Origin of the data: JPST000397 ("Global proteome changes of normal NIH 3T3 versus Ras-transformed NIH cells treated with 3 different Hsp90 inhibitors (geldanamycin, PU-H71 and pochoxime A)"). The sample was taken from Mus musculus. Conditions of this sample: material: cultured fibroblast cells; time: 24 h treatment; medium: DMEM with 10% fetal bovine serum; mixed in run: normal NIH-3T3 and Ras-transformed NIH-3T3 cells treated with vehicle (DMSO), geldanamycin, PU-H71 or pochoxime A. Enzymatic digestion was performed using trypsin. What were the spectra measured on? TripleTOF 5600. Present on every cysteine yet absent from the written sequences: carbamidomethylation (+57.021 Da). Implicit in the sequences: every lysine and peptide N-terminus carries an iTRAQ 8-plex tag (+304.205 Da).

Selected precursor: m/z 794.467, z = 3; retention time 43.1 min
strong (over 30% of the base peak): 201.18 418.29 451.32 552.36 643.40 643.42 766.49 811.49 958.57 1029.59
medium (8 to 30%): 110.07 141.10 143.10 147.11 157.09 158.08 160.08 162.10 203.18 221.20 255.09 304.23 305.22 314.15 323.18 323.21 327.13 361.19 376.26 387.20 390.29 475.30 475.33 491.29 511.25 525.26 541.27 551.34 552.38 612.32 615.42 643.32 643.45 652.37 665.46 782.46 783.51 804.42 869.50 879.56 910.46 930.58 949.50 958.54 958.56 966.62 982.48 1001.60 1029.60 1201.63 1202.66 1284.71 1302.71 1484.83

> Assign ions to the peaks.
y1 +K: 451.32
y2 +T: 552.36
y3 +I: 665.46
y4 +T: 766.49
y6 +SL: 966.62
b1 +I: 418.29
b2 +G: 475.33
b4 +PA: 643.40
b6 +PA: 811.49
b7 +F: 958.56
b8 +A: 1029.60
b11 +GDT: 1302.71
y6-NH3++: 475.30
b11-H2O: 1284.71
b13-H2O: 1484.83
a1: 390.29
a8: 1001.60
int(APAF): 387.20

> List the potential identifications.
IGPAPAFAGDTISLTITK (prob. 0.99)

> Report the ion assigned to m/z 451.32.
The peak at m/z 451.32 belongs to y1, i.e. the last residue (K), charge 1+.

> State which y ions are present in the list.
y1, y2, y3, y4 and y6.

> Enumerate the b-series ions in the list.
b1, b2, b4, b6, b7, b8 and b11.